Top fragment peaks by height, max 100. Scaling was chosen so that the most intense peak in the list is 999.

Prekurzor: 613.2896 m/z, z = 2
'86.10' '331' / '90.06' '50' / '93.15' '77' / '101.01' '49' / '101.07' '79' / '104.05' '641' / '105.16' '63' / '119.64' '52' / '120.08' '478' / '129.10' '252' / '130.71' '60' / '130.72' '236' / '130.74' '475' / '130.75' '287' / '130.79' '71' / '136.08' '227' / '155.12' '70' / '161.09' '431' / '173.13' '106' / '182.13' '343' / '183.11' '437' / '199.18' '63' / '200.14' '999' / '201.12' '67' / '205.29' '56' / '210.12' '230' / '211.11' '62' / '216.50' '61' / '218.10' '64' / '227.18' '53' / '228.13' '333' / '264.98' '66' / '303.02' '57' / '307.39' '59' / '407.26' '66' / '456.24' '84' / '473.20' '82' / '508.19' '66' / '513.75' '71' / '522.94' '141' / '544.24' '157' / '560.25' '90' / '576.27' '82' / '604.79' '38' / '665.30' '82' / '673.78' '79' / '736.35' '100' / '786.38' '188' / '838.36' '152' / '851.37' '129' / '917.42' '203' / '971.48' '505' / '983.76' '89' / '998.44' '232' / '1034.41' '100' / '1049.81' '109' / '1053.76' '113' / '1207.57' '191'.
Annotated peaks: 90.06 y1 | 161.09 y2 | 665.30 y6 | 736.35 y7 | 851.37 y8 | 998.44 y9 | 228.13 b2 | 210.12 b2-H2O | 211.11 b2-NH3 | 473.20 b4-NH3 | 544.24 b5-NH3 | 786.38 b7-NH3 | 917.42 b8-NH3 | 560.25 b10-NH3²⁺ | 101.07 a1 | 200.14 a2 | 104.05 immonium M | 120.08 immonium F
Candidate peptides:
1) QVFDAKNMMAA - very high, 99%
PTMs: none; Formula: C52H84N14O16S2; Protein's organism: Homo sapiens; Precursor neutral mass: 1224.565 Da; Order not fixed by the main ion series: Q1-V2, K6-M9

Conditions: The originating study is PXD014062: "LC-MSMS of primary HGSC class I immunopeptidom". The origin of the sample is Homo sapiens. Survey of the MHC class I immunopeptidome of primary high-grade serous ovarian cancer tumors to find tumor-specific antigens, including those from non-exonic and aberrantly expressed sequences. Each tumor was analysed separately, with some tumors injected twice; there are no treatment or control groups. Tumor homogenized in CHAPS lysis buffer; MHC class I peptides immunoprecipitated with W6/32 antibody beads, dried; nano-LC C18 56-min gradient on Q Exactive HF, data-dependent top-20 MS/MS. Experimental condition: material: ovarian tumor tissue; clinical group: high-grade serous ovarian carcinoma; extract: MHC class I immunoprecipitated peptides (W6/32). Peptides analyzed as is, no protease digest. For these measurements the instrument was Q Exactive HF.